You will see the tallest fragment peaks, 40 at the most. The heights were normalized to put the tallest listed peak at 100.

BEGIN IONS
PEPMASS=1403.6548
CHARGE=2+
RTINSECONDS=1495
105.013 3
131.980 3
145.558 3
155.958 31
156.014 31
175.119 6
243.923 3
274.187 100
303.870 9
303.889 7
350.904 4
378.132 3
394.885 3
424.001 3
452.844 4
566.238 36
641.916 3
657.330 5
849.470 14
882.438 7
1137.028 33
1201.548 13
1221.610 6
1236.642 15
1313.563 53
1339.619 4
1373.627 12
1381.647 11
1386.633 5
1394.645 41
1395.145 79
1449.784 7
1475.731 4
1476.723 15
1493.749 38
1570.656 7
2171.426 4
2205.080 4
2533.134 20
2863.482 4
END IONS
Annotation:
| m/z | ion |
|---|---|
| 175.119 | y(1) |
| 274.187 | y(2) |
| 657.330 | y(7) |
| 882.438 | y(9) |
| 1137.028 | y(22)++ |
| 1201.548 | y(23)++ |
| 1236.642 | y(12) |
| 1313.563 | b(12) |
| 1394.645 | precursor-H2O++ |
| 1395.145 | precursor-NH3++ |
| 1475.731 | y(14)-H2O |
| 1476.723 | y(14)-NH3 |
| 1493.749 | y(14) |
| 1570.656 | b(14) |
| 2533.134 | b(24) |
First choice: KFEEGSFANSTDQEPTRPQPGGGDVR (probable, 90%)
Modifications: none; Chemical formula: C118H180N36O44; Monoisotopic mass: 2805.2954 Da; Precursor error: -0.1 ppm; Cleavages seen: 8 of 25; Protein match: Xin actin-binding repeat-containing protein 1 (XIRP1, Q702N8); Location: 129-154; Protein's organism: Homo sapiens; Observed mass: 2805.295 Da

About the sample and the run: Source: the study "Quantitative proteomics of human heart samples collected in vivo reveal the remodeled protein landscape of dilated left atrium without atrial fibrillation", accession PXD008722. Sample origin: Homo sapiens. Sample details: material: right atrium biopsy; clinical group: mitral valve regurgitation; fraction: 6. Peptides were generated by digestion with trypsin. Fragmentation was carried out by HCD, with Q Exactive as the instrument.